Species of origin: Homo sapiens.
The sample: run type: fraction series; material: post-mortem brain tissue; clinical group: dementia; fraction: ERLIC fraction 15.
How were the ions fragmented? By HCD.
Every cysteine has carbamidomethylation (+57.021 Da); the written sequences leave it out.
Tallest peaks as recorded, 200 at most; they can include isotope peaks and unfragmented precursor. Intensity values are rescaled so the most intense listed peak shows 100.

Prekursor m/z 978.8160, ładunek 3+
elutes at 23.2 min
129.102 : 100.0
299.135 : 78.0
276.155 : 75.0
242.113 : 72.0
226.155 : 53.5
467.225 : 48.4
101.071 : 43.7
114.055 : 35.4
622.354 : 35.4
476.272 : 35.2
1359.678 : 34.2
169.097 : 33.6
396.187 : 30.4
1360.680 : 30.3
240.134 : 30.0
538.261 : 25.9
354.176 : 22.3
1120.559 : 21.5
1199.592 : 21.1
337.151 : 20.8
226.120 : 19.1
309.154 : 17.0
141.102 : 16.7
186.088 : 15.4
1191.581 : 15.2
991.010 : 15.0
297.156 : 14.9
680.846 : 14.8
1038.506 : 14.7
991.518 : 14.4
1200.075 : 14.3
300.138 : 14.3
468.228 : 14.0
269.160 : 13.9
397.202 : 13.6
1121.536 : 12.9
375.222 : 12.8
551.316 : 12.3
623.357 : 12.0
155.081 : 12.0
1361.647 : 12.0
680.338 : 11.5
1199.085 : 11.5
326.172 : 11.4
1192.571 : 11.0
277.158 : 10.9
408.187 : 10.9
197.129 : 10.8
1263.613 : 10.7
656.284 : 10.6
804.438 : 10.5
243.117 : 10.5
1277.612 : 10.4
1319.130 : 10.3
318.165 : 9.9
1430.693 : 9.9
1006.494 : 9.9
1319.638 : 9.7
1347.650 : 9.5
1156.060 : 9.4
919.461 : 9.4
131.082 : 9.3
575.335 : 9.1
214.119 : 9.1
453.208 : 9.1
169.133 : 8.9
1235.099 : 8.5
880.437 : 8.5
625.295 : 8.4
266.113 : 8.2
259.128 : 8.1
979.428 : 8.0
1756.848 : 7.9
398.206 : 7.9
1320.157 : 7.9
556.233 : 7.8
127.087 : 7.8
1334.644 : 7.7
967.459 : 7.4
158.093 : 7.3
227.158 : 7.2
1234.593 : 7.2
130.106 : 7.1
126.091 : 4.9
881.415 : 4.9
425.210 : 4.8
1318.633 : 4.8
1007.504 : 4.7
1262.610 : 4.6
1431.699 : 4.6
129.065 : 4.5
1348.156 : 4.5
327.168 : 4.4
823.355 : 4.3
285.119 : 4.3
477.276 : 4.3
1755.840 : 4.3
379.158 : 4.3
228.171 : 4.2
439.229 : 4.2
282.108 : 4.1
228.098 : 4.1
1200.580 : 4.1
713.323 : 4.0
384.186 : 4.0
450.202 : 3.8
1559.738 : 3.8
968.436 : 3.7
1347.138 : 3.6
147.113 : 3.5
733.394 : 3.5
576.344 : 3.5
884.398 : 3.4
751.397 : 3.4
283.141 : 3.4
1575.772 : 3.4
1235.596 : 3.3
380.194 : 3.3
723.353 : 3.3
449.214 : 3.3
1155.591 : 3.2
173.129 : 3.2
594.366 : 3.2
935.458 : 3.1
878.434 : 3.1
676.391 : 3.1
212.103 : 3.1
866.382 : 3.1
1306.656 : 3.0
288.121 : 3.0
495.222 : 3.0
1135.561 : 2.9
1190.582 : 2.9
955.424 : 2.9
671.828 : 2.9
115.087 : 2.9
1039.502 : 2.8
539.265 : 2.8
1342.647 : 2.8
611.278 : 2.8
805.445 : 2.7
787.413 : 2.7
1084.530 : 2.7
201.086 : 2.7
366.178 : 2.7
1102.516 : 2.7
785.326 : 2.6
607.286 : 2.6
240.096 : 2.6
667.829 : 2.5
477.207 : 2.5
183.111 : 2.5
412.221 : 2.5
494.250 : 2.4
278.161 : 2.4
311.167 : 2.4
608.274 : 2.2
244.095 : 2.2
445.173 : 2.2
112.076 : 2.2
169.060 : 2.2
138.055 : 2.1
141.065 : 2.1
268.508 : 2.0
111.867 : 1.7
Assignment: (+42.01)-AQGPAASAEEPKPVEAPAANSDQTVTVKE [secure, 99%]
Formula: C124H200N34O48
Precursor mass error: +0.3 ppm
Bonds covered: 23 of 28
Protein match: Brain acid soluble protein 1 (BASP1, P80723)
Order taken from the database: A8-E10, P11-K12, P13-V14, K28-E29
Ions assigned: immonium Q (101.071) | b(1) (114.055) | GP-CO internal (127.087) | PA-CO internal (141.102) | GP internal (155.081) | QG-CO internal (158.093) | PA internal (169.097) | PV-CO internal (169.133) | QG internal (186.088) | PV internal (197.129) | AE internal (201.086) | a(2) (214.119) | GPA internal (226.120) | PK internal (226.155) | PK internal M+1 (227.158) | VK internal (228.171) | PAA internal (240.134) | b(2) (242.113) | b(2) M+1 (243.117) | y(2)-NH3 (259.128) | y(2) (276.155) | y(2) M+1 (277.158) | y(2) M+2 (278.161) | b(3)-NH3 (282.108) | QGP internal (283.141) | GPAA internal (297.156) | b(3) (299.135) | b(3) M+1 (300.138) | PVE internal (326.172) | PAAS internal (327.168) | QGPA internal (354.176) | y(3) (375.222) | b(4)-NH3 (379.158) | b(4) (396.187) | a(5) (439.229) | b(5)-H2O (449.214) | b(5)-NH3 (450.202) | b(5) (467.225) | b(5) M+1 (468.228) | y(4) (476.272) | y(4) M+1 (477.276) | b(6) (538.261) | b(6) M+1 (539.265) | PKPVE internal (551.316) | PAANSD internal (556.233) | y(5) (575.335) | y(5) M+1 (576.344) | b(7)-H2O (607.286) | b(7)-NH3 (608.274) | PKPVEA internal (622.354) | PKPVEA internal M+1 (623.357) | b(7) (625.295) | y(13)-NH3 2+ (671.828) | y(6) (676.391) | y(13) 2+ (680.338) | y(7)-NH3 (787.413) | y(7) (804.438) | y(7) M+1 (805.445) | y(17) 2+ (878.434) | y(8) (919.461) | y(19) 2+ (991.010) | y(19) 2+ M+1 (991.518) | y(9) (1006.494) | y(9) M+1 (1007.504) | y(10)-H2O (1102.516) | y(10) (1120.559) | b(23)-NH3 2+ (1121.536) | y(22) 2+ (1155.591) | y(23)-NH3 2+ (1190.582) | y(11) (1191.581) | y(23) 2+ (1199.085) | y(23) 2+ M+1 (1199.592) | y(24) 2+ (1234.593) | y(24) 2+ M+1 (1235.099) | y(24) 2+ M+2 (1235.596) | y(12) (1262.610) | y(26) 2+ (1318.633) | y(26) 2+ M+1 (1319.130) | y(26) 2+ M+2 (1319.638) | y(13)-NH3 (1342.647) | y(27) 2+ (1347.138) | y(27) 2+ M+1 (1347.650) | y(27) 2+ M+2 (1348.156) | y(13) (1359.678) | y(13) M+1 (1360.680) | y(14) (1430.693) | y(14) M+1 (1431.699) | y(15) (1559.738) | b(16) (1575.772) | y(17) (1755.840) | y(17) M+1 (1756.848)